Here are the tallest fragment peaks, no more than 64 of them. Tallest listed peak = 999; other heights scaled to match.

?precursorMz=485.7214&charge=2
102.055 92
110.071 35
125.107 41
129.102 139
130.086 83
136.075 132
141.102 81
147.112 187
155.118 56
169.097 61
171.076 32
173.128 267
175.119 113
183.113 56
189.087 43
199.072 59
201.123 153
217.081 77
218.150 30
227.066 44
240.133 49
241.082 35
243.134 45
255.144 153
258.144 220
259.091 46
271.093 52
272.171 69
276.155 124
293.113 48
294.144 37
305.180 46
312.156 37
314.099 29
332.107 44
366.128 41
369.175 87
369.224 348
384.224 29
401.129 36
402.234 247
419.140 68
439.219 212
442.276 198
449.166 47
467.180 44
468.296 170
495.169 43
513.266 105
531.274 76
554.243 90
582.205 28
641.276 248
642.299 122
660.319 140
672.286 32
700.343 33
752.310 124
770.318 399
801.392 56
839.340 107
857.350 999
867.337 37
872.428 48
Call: LSESDYEK (prob. 99%)
Mods: none
Calculated monoisotopic mass: 969.4291 Da
Mass error: -0.9 ppm
Explained intensity: 59%
Cleavages seen: 7 of 7
Measured neutral mass: 969.428 Da
Peak labels: 102.055 immonium E, 129.102 y1-H2O, 130.086 y1-NH3, 136.075 immonium Y, 147.112 y1, 173.128 a2, 183.113 b2-H2O, 189.087 internal SE-CO, 199.072 internal SE-H2O, 201.123 b2, 217.081 internal SE, 258.144 y2-H2O, 276.155 y2, 293.113 internal YE, 312.156 b3-H2O, 314.099 internal ESD-H2O, 332.107 internal ESD, 366.128 internal SDY, 419.140 internal SESD, 439.219 y3, 495.169 internal ESDY, 554.243 y4, 641.276 y5, 752.310 y6-H2O, 770.318 y6, 839.340 y7-H2O, 857.350 y7

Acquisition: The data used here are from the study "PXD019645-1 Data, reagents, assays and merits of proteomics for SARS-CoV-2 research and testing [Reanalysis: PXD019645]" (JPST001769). The digesting enzyme was trypsin. Which instrument? Orbitrap Fusion Lumos.